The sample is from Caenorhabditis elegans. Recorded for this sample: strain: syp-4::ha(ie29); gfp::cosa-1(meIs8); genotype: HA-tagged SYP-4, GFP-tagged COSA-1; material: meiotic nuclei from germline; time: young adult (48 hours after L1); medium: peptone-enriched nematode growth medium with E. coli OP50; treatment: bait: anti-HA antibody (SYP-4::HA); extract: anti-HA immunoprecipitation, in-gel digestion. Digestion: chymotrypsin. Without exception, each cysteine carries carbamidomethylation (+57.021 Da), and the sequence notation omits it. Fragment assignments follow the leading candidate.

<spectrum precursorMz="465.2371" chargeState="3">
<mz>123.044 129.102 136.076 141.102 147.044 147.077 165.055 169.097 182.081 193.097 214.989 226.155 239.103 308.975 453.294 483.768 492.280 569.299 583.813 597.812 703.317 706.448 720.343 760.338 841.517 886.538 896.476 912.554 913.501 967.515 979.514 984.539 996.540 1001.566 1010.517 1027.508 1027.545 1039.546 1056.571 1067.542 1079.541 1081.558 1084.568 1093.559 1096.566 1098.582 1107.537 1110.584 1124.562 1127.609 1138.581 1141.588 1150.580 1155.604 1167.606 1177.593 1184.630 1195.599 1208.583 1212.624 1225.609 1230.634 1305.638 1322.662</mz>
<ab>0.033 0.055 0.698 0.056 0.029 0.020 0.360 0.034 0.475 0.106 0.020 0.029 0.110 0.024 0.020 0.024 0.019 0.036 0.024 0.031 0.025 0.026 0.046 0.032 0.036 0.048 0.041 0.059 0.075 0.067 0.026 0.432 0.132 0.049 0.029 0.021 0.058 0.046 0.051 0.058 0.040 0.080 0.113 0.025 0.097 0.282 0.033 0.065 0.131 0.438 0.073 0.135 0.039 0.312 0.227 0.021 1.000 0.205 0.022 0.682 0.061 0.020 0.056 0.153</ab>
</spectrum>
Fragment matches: 182.081 is y1; 239.103 is y2; 1225.609 is y10; 1322.662 is y11; 169.097 is b2; 453.294 is b4; 706.448 is b6; 984.539 is b8; 1098.582 is b9; 1155.604 is b10; 1212.624 is b11; 1208.583 is y10-NH3; 1305.638 is y11-NH3; 967.515 is b8-NH3; 483.768 is b8-H2O++; 1081.558 is b9-NH3; 1138.581 is b10-NH3; 569.299 is b10-H2O++; 1195.599 is b11-NH3; 597.812 is b11-H2O++; 141.102 is a2; 1127.609 is a10; 1184.630 is a11; 226.155 is int(PK); 703.317 is int(PRYDNG); 136.076 is imm Y
Match: APKRPRYDNGGY
Match confidence: almost certain, 99%
Modified residues: none | Theoretical neutral mass: 1392.6898 Da | Error: -0.3 ppm | Bonds covered: 8 of 11 | Organism: Caenorhabditis elegans | Precursor neutral mass: 1392.689 Da | Order not fixed by the main ion series: K3-R4, P5-R6, Y7-D8